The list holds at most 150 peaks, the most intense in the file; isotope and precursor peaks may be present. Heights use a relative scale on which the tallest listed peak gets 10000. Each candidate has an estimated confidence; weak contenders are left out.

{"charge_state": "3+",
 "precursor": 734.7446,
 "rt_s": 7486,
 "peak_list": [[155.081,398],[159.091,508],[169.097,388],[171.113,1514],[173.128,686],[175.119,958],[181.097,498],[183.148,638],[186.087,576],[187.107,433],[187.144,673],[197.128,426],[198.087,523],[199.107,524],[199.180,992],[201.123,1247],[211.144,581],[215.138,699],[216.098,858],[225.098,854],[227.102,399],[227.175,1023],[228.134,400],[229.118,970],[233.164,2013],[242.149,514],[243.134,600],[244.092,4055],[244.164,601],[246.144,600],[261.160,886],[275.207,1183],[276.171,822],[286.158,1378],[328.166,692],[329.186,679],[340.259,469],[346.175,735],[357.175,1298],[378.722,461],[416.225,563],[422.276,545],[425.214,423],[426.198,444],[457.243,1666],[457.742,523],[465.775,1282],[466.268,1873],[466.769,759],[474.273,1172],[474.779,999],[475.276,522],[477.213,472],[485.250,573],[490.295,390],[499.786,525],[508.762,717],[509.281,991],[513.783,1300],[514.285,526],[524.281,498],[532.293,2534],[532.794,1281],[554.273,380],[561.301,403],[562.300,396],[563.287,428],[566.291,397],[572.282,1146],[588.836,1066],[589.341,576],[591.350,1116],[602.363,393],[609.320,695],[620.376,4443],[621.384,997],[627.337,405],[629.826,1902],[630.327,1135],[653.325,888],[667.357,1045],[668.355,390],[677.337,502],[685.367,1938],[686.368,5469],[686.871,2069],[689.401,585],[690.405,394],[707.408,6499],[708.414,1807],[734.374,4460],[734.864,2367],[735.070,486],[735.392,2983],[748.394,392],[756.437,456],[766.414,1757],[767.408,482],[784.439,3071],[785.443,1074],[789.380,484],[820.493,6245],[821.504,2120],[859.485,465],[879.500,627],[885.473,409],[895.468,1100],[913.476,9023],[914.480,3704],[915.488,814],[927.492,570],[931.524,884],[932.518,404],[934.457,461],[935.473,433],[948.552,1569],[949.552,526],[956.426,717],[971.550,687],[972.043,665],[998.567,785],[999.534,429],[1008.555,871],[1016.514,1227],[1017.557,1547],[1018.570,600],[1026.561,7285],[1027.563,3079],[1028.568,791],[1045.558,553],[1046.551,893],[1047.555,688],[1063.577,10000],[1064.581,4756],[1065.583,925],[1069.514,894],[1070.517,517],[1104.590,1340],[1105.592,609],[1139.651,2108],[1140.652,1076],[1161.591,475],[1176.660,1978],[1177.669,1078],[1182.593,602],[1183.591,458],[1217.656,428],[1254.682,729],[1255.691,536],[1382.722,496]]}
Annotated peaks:
- 275.207: y2
- 422.276: y3
- 620.376: y5
- 707.408: y6
- 820.493: y7
- 948.552: y8
- 1063.577: y9
- 532.293: y9^2+
- 1176.660: y10
- 588.836: y10^2+
- 859.485: y15^2+
- 261.160: b2
- 485.250: b4
- 572.282: b5
- 685.367: b6
- 784.439: b7
- 913.476: b8
- 457.243: b8^2+
- 1026.561: b9
- 513.783: b9^2+
- 1139.651: b10
- 1254.682: b11
- 1382.722: b12
- 602.363: y5-H2O
- 689.401: y6-H2O
- 931.524: y8-NH3
- 465.775: y8-H2O^2+
- 466.268: y8-NH3^2+
- 1045.558: y9-H2O
- 1046.551: y9-NH3
- 554.273: b5-H2O
- 667.357: b6-H2O
- 895.468: b8-H2O
- 1008.555: b9-H2O
- 233.164: a2
- 756.437: a7
- 998.567: a9
- 171.113: internal PT-CO
- 173.128: internal LS-CO
- 181.097: internal PT-H2O
- 199.107: internal PT
- 199.180: internal LL-CO
- 201.123: internal LS
- 215.138: internal EL-CO
- 216.098: internal N[Deamidated]Q-CO
- 225.098: internal SH
- 227.175: internal LL
- 229.118: internal VE
- 242.149: internal QI
- 243.134: internal EL
- 244.092: internal N[Deamidated]Q
- 276.171: internal FK
- 328.166: internal PTF-H2O
- 346.175: internal PTF
- 357.175: internal LN[Deamidated]Q
- 425.214: internal LSHS
- 474.273: internal PTFK
- 457.742: b8^2+ iso1
- 466.769: y8-NH3^2+ iso1
- 475.276: internal PTFK iso1
- 514.285: b9^2+ iso1
- 532.794: y9^2+ iso1
- 589.341: y10^2+ iso1
- 621.384: y5 iso1
- 668.355: b6-H2O iso1
- 690.405: y6-H2O iso1
- 708.414: y6 iso1
- 785.443: b7 iso1
- 821.504: y7 iso1
- 914.480: b8 iso1
- 915.488: b8 iso2
- 949.552: y8 iso1
- 1027.563: b9 iso1
- 1028.568: b9 iso2
- 1047.555: y9-NH3 iso1
- 1064.581: y9 iso1
- 1065.583: y9 iso2
- 1140.652: b10 iso1
- 1177.669: y10 iso1
- 1255.691: b11 iso1
Leading candidate: FLSHSLVELLN[Deamidated]QISPTFKK
Estimated confidence: 0.98
Calculated mass: 2201.2096 Da
Backbone bonds with an ion: 14 of 18
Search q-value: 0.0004
Residues the ladder does not order: F1-L2, S3-H4, P15-T16

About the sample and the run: The study covers Homo sapiens and Mus musculus. Digestion enzyme: trypsin. The mass spectrometer was Q Exactive.